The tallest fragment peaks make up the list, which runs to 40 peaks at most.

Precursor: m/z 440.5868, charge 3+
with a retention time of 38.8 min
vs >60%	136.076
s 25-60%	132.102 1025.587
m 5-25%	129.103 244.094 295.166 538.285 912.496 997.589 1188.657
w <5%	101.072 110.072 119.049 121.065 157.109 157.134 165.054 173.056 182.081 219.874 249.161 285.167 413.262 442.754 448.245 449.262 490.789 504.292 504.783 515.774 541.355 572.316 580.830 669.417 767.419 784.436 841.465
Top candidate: RQKKQDGALYL (almost certain)
Modifications: none | Calculated monoisotopic mass: 1318.7357 Da | Protein's organism: Homo sapiens | Measured neutral mass: 1318.739 Da | Residues whose order the peaks leave open: R1-Q2
Identified fragments: 132.102 is y1, 295.166 is y2, 285.167 is b2, 413.262 is b3, 541.355 is b4, 669.417 is b5, 784.436 is b6, 841.465 is b7, 912.496 is b8, 1025.587 is b9, 1188.657 is b10, 767.419 is b6-NH3, 448.245 is b8-NH3 2+, 504.292 is b9-H2O 2+, 504.783 is b9-NH3 2+, 997.589 is a9, 173.056 is int. DG, 244.094 is int. QD, 101.072 is imm(Q), 136.076 is imm(Y)

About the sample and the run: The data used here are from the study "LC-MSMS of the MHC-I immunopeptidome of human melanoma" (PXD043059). Organism of origin: Homo sapiens. Recorded for this sample: extract: MHC class I immunoprecipitated peptides. These are peptides measured without any protease digest. Tandem mass spectra were obtained on orbitrap.